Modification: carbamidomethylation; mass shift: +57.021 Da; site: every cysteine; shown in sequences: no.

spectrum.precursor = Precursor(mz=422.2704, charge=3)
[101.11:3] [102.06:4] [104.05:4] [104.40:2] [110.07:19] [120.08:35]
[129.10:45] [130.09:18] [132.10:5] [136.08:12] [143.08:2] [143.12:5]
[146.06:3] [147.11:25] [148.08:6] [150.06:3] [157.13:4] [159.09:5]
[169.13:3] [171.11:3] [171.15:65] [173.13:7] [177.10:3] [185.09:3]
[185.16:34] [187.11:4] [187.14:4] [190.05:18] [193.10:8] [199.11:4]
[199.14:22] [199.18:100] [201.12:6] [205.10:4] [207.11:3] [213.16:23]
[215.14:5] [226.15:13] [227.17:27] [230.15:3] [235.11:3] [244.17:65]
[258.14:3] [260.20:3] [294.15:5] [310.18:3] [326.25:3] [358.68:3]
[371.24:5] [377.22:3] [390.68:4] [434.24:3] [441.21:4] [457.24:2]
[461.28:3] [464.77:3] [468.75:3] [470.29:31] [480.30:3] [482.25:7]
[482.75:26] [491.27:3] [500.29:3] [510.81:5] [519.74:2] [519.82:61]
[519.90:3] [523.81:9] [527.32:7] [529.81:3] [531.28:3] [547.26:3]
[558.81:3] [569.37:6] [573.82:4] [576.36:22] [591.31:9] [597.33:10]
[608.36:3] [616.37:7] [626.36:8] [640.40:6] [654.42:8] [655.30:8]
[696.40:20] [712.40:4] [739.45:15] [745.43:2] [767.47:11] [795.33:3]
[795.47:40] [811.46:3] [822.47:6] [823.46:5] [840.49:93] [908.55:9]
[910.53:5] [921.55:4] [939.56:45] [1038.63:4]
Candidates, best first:
  IIVVTIRPEPK	0.99
Mods: none | Molecular formula: C59H105N15O15 | Theoretical neutral mass: 1263.7915 Da | Error: -1.6 ppm | Explained intensity: 63% | Bond coverage: 9 of 10 | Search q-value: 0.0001 | Organism: Homo sapiens | Measured neutral mass: 1263.789 Da | Residues the ladder does not order: R7-P8
Annotated peaks: imm. K 101.11, imm. E 102.06, y_1-H2O 129.10, y_1-NH3 130.09, y_1 147.11, internal-VV-CO 171.15, internal-VT-CO 173.13, internal-IV-CO 185.16, y_3^2 187.11, internal-TI-CO 187.14, internal-VV 199.14, a_2 199.18, internal-VT 201.12, internal-IV 213.16, internal-TI 215.14, y_2-H2O 226.15, b_2 227.17, y_2 244.17, b_3 326.25, y_8-H2O^2 461.28, y_8^2 470.29, y_9-H2O^2 510.81, y_9^2 519.82, y_10^2 576.36, y_5 626.36, y_6 739.45, y_7 840.49, y_8-H2O 921.55, y_8 939.56, y_9 1038.63

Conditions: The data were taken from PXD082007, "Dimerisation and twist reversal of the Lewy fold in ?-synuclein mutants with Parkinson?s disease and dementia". Taxon: Homo sapiens. The protein sample was treated with trypsin for digestion. Fragmented by HCD.